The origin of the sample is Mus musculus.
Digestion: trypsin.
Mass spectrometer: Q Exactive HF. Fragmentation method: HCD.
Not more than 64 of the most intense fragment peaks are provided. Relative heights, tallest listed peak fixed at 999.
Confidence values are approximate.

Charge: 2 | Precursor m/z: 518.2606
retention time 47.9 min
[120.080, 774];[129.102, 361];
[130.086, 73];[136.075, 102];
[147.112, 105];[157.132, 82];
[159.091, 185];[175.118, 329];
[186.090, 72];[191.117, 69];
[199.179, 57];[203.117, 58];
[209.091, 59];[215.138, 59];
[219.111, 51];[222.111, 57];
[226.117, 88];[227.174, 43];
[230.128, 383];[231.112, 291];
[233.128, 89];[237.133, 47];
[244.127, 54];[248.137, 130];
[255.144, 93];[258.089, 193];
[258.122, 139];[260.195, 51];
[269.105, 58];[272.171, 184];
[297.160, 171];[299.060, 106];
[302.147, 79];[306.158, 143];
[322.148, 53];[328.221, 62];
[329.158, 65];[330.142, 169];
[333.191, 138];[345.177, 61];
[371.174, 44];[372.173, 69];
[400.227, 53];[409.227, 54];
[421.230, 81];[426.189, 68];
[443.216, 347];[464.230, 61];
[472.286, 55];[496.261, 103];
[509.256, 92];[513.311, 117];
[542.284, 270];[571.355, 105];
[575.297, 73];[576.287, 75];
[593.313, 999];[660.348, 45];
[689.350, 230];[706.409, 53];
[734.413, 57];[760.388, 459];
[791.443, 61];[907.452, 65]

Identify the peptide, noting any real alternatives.
1. QFAFVHMR 0.99

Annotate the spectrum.
120.080: imm(F), 175.118: y1, 191.117: int FA-CO, 219.111: int FA, 237.133: int VH, 248.137: a2, 258.122: b2-H2O, 269.105: int HM, 306.158: y2, 329.158: b3-H2O, 330.142: b3-NH3, 345.177: y5++, 426.189: y3-NH3, 443.216: y3, 509.256: p-H2O++, 542.284: y4, 575.297: b5-H2O, 689.350: y5, 760.388: y6, 907.452: y7

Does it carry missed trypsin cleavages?
No missed sites.

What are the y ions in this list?
y1, y2, y3, y4, y5, y6 and y7.